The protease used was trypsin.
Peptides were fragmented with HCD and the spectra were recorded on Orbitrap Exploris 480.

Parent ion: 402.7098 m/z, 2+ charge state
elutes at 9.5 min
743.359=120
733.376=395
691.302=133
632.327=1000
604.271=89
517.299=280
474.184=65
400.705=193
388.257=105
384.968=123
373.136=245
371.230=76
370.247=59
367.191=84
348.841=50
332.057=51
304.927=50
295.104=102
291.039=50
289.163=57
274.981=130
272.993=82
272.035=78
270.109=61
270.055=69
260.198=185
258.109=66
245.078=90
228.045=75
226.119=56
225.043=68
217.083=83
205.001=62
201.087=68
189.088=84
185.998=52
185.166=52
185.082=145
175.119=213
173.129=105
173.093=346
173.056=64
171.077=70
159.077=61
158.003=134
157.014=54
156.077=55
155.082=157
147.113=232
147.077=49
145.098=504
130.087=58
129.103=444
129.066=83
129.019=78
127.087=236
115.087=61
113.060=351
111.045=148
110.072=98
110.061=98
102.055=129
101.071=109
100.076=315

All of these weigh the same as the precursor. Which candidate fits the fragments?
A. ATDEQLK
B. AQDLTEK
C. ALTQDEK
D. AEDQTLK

Candidate A.

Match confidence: good, 90%
Other candidates: ATDEQIK - speculative, 5%
Fragment matches for the first candidate: Imm-Q = 101.071, Imm-E = 102.055, y1-H2O = 129.103, y1-NH3 = 130.087, a2 = 145.098, y1 = 147.113, b2-H2O = 155.082, b2 = 173.093, y2 = 260.198, b3-H2O = 270.109, y6++ = 367.191, y3-H2O = 370.247, y3-NH3 = 371.230, DEQ internal = 373.136, y3 = 388.257, TDEQ internal = 474.184, y4 = 517.299, y5 = 632.327, y6 = 733.376